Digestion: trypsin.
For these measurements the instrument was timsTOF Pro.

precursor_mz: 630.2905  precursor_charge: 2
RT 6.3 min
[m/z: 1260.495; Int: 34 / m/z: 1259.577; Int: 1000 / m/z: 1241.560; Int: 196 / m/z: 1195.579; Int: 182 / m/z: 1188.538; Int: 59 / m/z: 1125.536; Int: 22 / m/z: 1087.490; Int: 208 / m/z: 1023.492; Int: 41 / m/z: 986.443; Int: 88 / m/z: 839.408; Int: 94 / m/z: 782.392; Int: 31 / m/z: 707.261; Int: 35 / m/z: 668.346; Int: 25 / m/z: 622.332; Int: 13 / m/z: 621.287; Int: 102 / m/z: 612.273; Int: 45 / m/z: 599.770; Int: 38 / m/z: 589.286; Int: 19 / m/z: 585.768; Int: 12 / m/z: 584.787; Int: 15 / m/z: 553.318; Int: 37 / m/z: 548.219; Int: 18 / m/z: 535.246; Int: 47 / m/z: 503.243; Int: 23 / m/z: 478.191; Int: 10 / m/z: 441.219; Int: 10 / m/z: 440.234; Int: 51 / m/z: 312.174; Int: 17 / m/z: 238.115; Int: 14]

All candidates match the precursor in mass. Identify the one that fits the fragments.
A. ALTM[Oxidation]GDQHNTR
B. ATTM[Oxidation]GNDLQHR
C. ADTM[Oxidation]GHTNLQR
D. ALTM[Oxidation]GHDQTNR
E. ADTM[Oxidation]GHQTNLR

B

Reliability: near certain
Annotated peaks: y2 312.174; y3 440.234; b5 478.191; y9-H2O++ 535.246; y4 553.318; y10-H2O++ 585.768; precursor-H2O++ 621.287; y5 668.346; b7 707.261; y6 782.392; y7 839.408; y8 986.443; y9-CH4SO 1023.492; y9 1087.490; y10 1188.538; precursor 1259.577